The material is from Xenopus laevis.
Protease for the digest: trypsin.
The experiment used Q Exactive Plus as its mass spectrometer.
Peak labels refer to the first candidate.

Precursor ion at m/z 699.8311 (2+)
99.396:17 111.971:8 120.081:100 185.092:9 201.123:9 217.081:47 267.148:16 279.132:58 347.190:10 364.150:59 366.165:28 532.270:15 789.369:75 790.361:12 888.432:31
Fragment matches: y3 +AEK 347.19, y6 +GGA 532.27, y9 +GAE 789.37, y10 +V 888.43, b2 +TD 217.08, b3 +F 364.15, imm. F 120.08
Possible peptides:
1. TDFFVGAEGGAAEK (highly likely)
Formula: C62H91N15O22
Intensity explained: 68%
Bond coverage: 6 of 13
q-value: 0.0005
Taxon: Xenopus laevis
Observed mass: 1397.648 Da